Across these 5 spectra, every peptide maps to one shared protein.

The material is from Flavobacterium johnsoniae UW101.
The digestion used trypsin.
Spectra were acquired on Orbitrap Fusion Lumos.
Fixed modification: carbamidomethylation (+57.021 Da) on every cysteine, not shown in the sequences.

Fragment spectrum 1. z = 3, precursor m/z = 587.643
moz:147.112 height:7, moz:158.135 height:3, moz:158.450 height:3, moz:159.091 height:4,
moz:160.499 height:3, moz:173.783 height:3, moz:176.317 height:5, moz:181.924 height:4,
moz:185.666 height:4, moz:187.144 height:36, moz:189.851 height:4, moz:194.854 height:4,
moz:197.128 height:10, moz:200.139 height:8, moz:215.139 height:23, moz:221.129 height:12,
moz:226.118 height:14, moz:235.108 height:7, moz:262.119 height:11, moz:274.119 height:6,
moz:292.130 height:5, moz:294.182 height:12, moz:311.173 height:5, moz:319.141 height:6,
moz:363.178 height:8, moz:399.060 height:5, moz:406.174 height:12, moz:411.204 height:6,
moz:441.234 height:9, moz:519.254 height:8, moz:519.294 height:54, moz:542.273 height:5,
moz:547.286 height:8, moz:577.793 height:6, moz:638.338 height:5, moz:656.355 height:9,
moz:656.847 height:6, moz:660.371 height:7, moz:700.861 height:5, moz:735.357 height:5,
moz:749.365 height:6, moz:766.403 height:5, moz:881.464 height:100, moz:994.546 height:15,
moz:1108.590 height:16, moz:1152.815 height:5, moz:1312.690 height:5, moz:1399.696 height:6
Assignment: ITFSGFNLPQHPQFK
Confidence: 99%
Peak annotations: 147.112 y1; 187.144 a2; 197.128 b2-H2O; 215.139 b2; 226.118 int PQ; 235.108 int FS; 262.119 int FN; 274.119 int FSG-H2O; 292.130 int FSG; 294.182 y2; 319.141 int GFN; 363.178 int PQH; 406.174 int SGFN; 441.234 y7 2+; 519.294 y4; 656.355 y5; 656.847 y11 2+; 735.357 int PQHPQF; 749.365 b7-H2O; 881.464 y7; 994.546 y8; 1108.590 y9; 1312.690 y11; 1399.696 y12

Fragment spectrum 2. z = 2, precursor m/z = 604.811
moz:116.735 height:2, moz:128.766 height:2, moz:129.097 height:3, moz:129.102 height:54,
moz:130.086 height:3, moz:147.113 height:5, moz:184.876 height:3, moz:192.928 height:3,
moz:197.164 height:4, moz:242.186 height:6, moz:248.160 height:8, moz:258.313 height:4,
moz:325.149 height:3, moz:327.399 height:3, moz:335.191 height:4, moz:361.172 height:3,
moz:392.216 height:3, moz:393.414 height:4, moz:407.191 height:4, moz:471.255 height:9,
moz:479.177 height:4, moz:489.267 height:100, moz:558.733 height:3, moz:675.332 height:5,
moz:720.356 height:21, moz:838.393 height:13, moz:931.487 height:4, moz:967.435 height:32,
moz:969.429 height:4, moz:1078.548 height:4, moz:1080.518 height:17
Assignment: KIEYADPGSTK
Confidence: 99%
Peak annotations: 129.102 y1-H2O; 130.086 y1-NH3; 147.113 y1; 242.186 b2; 248.160 y2; 335.191 y3; 392.216 y4; 471.255 y5-H2O; 479.177 int EYAD; 489.267 y5; 675.332 y7; 720.356 b6; 838.393 y8; 967.435 y9; 1080.518 y10

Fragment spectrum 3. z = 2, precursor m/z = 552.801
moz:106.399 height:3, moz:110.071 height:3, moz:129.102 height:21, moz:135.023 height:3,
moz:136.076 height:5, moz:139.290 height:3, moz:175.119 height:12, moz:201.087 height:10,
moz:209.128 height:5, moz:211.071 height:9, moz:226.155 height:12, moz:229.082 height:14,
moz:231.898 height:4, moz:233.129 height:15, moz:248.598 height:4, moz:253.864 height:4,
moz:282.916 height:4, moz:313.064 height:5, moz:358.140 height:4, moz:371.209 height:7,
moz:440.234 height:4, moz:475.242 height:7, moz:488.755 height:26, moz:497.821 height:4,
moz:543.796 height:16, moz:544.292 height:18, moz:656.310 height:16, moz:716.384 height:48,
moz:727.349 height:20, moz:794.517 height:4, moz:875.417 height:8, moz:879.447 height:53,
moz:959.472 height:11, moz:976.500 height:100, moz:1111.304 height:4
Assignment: KPYGALHYR
Confidence: 99%
Peak annotations: 110.071 imm(H); 136.076 imm(Y); 175.119 y1; 209.128 b2-NH3; 226.155 b2; 371.209 b3-H2O; 475.242 y3; 488.755 y8 2+; 543.796 p-H2O 2+; 544.292 p-NH3 2+; 716.384 y6; 879.447 y7; 959.472 y8-NH3; 976.500 y8

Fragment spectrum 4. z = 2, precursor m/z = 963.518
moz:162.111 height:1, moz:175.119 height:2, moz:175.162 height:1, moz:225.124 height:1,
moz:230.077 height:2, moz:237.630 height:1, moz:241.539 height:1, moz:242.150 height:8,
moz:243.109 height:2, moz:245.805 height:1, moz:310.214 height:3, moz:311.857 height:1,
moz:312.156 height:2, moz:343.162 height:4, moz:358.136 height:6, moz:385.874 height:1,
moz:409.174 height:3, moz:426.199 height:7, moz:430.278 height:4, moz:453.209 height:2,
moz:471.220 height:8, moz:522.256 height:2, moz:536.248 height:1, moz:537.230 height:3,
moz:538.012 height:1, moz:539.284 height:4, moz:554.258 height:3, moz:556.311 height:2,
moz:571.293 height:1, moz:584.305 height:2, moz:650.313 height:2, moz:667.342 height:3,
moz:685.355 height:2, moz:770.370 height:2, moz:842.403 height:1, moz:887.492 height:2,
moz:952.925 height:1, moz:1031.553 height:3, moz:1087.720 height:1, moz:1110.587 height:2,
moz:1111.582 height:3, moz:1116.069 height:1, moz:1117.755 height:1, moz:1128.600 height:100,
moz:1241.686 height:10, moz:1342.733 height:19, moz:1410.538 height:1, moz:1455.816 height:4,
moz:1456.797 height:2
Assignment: LQNDITIPGSSQIEAAIR
Confidence: 99%
Peak annotations: 175.119 y1; 225.124 b2-NH3; 230.077 int ND; 242.150 b2; 243.109 int QN; 343.162 int NDI; 358.136 int QND; 430.278 y4; 453.209 b4-H2O; 471.220 b4; 556.311 a5; 584.305 b5; 667.342 b6-H2O; 685.355 b6; 887.492 y8; 1031.553 y10; 1110.587 y11-H2O; 1111.582 y11-NH3; 1128.600 y11; 1241.686 y12; 1342.733 y13; 1455.816 y14

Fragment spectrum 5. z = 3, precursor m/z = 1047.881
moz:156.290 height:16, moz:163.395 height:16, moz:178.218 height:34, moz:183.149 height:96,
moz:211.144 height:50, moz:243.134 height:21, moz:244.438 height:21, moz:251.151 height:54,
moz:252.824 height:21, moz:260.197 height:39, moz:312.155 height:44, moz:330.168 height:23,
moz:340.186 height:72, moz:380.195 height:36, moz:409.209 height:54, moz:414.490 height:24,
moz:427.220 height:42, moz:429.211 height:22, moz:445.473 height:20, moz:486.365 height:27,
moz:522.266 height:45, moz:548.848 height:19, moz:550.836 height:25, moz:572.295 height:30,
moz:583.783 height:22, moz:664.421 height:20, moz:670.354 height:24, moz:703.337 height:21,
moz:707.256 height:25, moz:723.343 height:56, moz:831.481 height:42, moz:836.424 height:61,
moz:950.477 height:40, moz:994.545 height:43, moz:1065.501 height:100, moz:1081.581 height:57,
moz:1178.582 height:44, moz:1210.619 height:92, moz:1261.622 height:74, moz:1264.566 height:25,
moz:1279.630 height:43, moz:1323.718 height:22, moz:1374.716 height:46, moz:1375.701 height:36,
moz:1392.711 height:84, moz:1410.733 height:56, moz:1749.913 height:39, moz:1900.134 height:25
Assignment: IHEAASNLNDITLPLESIESYTDELIIK
Confidence: 99%
Peak annotations: 183.149 int LP-CO; 211.144 int LP; 243.134 int LE; 251.151 b2; 260.197 y2; 312.155 int DIT-H2O; 330.168 int DIT; 340.186 int PLE; 380.195 b3; 427.220 int PLES; 429.211 int SNLN; 486.365 y4; 522.266 b5; 723.343 b7; 831.481 y7; 836.424 b8; 950.477 b9; 994.545 y8; 1065.501 b10; 1081.581 y9; 1178.582 b11; 1210.619 y10; 1261.622 b12-H2O; 1279.630 b12; 1392.711 b13; 1410.733 y12; 1749.913 y15

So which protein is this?
VWFA domain-containing protein (Fjoh_2058, A5FI82).